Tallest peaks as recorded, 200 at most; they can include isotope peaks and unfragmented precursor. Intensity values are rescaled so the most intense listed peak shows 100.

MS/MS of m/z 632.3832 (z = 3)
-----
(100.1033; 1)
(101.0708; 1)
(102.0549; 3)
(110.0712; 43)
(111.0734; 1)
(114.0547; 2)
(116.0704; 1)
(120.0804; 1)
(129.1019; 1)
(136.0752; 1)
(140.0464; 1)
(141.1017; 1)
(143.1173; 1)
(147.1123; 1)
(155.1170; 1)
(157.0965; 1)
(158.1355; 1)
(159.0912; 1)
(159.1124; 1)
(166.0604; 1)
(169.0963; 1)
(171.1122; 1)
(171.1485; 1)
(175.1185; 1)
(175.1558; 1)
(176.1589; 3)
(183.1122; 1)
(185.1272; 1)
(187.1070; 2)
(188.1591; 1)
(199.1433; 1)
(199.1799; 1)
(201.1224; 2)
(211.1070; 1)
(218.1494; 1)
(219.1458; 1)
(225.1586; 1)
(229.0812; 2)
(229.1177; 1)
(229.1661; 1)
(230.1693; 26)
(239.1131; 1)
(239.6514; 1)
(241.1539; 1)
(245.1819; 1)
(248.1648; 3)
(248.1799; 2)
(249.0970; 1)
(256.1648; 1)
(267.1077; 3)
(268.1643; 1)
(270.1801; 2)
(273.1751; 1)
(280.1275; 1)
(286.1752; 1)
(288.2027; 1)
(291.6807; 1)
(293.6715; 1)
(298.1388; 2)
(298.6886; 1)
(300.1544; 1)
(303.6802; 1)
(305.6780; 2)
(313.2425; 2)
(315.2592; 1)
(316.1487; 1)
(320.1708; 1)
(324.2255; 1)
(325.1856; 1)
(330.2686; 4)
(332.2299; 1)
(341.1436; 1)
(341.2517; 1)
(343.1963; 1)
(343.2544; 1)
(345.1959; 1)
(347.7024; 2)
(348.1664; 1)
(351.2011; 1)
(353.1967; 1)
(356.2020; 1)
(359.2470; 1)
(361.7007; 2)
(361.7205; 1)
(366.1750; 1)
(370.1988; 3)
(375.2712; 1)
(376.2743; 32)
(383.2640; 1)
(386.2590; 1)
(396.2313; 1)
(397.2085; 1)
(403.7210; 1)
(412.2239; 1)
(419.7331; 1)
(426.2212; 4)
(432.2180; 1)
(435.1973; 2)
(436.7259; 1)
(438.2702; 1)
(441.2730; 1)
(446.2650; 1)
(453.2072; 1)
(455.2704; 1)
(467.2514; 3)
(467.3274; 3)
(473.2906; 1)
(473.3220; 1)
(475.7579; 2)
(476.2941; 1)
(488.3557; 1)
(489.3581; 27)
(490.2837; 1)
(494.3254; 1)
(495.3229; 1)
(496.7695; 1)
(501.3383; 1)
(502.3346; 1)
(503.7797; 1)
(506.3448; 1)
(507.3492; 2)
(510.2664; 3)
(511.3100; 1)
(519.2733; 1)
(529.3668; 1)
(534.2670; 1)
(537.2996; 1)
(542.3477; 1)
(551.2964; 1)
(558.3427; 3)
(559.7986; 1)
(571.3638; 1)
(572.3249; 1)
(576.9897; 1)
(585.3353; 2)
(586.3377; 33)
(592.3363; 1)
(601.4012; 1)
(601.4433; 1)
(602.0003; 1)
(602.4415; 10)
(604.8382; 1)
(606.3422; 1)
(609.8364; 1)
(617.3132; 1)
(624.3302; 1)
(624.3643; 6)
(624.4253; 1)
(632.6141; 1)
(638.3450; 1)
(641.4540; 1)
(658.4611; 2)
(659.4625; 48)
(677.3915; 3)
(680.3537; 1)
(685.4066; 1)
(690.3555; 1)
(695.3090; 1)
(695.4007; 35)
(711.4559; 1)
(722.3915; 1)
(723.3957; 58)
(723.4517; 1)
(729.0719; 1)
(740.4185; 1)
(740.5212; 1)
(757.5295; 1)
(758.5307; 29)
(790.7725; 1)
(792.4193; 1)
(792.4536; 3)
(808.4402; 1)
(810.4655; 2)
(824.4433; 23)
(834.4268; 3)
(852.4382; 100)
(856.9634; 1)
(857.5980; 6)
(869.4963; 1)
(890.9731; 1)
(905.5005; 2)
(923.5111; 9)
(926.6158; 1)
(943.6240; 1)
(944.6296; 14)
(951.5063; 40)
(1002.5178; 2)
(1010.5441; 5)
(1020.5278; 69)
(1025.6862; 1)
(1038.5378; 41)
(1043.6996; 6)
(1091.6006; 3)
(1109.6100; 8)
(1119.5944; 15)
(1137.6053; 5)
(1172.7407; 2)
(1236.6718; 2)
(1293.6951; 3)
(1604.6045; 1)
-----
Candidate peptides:
  (ac)-ADK(tmt)HEVSVVGLLK(tmt): 99%
Modified residues: acetylation on the N-terminus, a TMT 6/10/11-plex tag on K3 and a TMT 6/10/11-plex tag on K13; Molecular formula: C80[13C]8H149N19[15N]2O24; Calculated mass: 1894.1293 Da; Bonds covered: 12 of 12; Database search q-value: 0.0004; Organism: Nematostella vectensis; Observed mass: 1894.128 Da; Order taken from the database: none
Annotation: imm E at 102.0549, imm H at 110.0712, imm H M+1 at 111.0734, b1+ at 114.0547, int(VG-CO) at 129.1019, int(GL-CO) at 143.1173, int(VG) at 157.0965, int(VS-CO) at 159.1124, int(VS-H2O) at 169.0963, int(GL) at 171.1122, int(VV-CO) at 171.1485, int(VS) at 187.1070, int(VV) at 199.1433, int(EV-CO) at 201.1224, int(EV-H2O) at 211.1070, b2+ at 229.0812, int(EV) at 229.1177, cleaved tag at 230.1693, int(HE-CO) at 239.1131, y2++ at 245.1819, int(HE-H2O) at 249.0970, int(VVG) at 256.1648, int(HE) at 267.1077, int(VSV-H2O) at 268.1643, int(VGL) at 270.1801, int(VSV) at 286.1752, b3++ at 293.6715, int(EVS-H2O) at 298.1388, int(EVS) at 316.1487, int(SVVG) at 343.1963, int(HEV-H2O) at 348.1664, b4-H2O++ at 353.1967, y1-NH3+ at 359.2470, int(HEV) at 366.1750, y1+ at 376.2743, int(VGLL) at 383.2640, int(HEVS) at 453.2072, b6-H2O++ at 467.2514, int(K(tmt)H-CO) at 467.3274, int(DK(tmt)) at 473.2906, y2+ at 489.3581, int(K(tmt)H) at 495.3229, a3+ at 558.3427, b3+ at 586.3377, y3+ at 602.4415, b9-H2O++ at 609.8364, int(K(tmt)HE) at 624.3643, b10-H2O++ at 638.3450, y4-H2O+ at 641.4540, y4+ at 659.4625, a4+ at 695.4007, b4+ at 723.3957, y5+ at 758.5307, a5+ at 824.4433, b5-H2O+ at 834.4268, b5+ at 852.4382, y6+ at 857.5980, a6+ at 923.5111, y7-H2O+ at 926.6158, y7+ at 944.6296, b6+ at 951.5063, a7+ at 1010.5441, b7-H2O+ at 1020.5278, y8-H2O+ at 1025.6862, b7+ at 1038.5378, y8+ at 1043.6996, a8+ at 1109.6100, b8-H2O+ at 1119.5944, b8+ at 1137.6053, y9+ at 1172.7407, b9+ at 1236.6718, b10+ at 1293.6951

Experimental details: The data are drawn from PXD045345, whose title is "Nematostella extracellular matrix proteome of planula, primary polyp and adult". Species of origin: Nematostella vectensis. The sample: material: decellularized mesoglea (extracellular matrix). Protease: trypsin. Spectra were acquired on Q Exactive.